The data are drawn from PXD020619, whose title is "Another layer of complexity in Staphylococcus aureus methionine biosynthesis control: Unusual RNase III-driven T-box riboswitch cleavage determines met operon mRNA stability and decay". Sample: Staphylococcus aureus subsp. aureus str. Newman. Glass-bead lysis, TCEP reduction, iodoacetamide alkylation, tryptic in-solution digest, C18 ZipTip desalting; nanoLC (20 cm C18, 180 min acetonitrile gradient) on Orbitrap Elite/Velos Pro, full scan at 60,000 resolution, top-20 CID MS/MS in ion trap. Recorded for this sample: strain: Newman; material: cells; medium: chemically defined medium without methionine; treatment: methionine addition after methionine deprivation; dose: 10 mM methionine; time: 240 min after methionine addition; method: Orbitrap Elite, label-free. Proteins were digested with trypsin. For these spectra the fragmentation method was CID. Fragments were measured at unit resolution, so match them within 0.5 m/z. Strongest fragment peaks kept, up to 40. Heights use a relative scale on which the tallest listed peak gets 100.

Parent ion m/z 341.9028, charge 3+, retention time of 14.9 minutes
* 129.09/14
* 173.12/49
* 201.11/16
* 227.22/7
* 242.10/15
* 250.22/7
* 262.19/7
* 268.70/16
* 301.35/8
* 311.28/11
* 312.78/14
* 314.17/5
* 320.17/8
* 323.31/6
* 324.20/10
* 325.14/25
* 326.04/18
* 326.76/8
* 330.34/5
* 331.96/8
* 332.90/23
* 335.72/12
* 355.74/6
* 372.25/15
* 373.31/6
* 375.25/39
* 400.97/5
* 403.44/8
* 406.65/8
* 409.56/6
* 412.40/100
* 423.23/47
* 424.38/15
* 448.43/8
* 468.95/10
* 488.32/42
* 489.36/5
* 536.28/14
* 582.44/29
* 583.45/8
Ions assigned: 372.25 is y3, 582.44 is y5, 355.74 is y6^2+, 412.40 is y7^2+, 468.95 is y8^2+, 201.11 is b2, 314.17 is b3, 326.76 is b6^2+, 375.25 is b7^2+, 129.09 is y1-H2O, 173.12 is a2, 583.45 is y5 isotope
Interpretation: SLLKPLPKK
How sure: 99%
PTMs: none
Error: +1.3 ppm
Intensity explained: 45%
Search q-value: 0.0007
From protein: Large ribosomal subunit protein uL2 (rplB, A6QJ89)
Neutral mass: 1022.687 Da